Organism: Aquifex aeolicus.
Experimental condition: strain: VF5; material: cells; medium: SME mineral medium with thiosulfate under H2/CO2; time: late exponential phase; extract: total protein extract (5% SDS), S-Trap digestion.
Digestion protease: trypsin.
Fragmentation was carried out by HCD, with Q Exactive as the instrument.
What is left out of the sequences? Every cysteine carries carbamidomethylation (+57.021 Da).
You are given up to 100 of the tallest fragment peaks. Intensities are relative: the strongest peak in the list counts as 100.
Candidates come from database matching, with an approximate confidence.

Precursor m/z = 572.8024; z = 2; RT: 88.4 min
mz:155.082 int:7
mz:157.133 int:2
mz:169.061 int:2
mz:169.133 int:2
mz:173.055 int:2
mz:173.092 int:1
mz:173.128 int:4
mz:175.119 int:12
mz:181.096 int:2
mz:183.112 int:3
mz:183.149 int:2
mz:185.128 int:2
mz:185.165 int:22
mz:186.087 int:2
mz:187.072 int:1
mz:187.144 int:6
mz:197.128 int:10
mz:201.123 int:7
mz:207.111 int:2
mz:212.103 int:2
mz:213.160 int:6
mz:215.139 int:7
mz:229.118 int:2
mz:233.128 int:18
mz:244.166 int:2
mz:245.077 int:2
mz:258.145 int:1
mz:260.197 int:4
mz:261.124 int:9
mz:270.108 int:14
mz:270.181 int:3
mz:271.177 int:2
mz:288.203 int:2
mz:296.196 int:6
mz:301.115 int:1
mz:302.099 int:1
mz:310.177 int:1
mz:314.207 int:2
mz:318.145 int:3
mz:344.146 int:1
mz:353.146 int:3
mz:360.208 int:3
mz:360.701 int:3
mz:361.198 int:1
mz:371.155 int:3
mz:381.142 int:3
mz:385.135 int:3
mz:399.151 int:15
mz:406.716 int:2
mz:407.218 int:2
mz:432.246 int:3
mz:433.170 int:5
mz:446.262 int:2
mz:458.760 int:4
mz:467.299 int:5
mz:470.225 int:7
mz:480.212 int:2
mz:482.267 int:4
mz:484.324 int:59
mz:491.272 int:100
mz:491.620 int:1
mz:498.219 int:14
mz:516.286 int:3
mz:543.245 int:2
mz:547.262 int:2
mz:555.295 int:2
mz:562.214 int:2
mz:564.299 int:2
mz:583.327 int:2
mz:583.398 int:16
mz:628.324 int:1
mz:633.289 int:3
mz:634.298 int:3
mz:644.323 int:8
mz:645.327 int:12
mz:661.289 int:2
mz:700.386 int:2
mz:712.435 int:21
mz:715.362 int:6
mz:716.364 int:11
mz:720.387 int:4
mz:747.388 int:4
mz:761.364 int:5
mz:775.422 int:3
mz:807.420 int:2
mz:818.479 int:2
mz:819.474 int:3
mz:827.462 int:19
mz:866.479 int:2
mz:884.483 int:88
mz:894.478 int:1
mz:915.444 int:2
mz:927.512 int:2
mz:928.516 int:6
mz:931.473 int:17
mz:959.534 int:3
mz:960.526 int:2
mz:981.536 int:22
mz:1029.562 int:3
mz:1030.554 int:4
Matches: {"YPGDEVPVIR": 0.99}
Elemental formula: C52H81N13O16
Calculated monoisotopic mass: 1143.5924 Da
Precursor mass error: -1.9 ppm
Matched intensity: 70%
Bond coverage: 8 of 9
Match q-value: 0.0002
Protein match: Elongation factor Tu (tufA, O66429)
Protein positions: 167-176
Taxon: Aquifex aeolicus
Precursor neutral mass: 1143.590 Da
Assignments:
mz,ion
175.119,y1
288.203,y2
484.324,y4
583.398,y5
712.435,y6
827.462,y7
884.483,y8
981.536,y9
491.272,y9(2+)
261.124,b2
318.145,b3
433.170,b4
562.214,b5
661.289,b6
271.177,y2-17
467.299,y4-17
866.479,y8-18
482.267,y9-18(2+)
233.128,a2
633.289,a6
155.082,internal PG
169.133,internal VP-28
173.055,internal GD
185.165,internal VI-28
197.128,internal VP
201.123,internal EV-28
213.160,internal VI
229.118,internal EV
245.077,internal DE
270.108,internal PGD
296.196,internal VPV
302.099,internal GDE
344.146,internal DEV
399.151,internal PGDE
498.219,internal PGDEV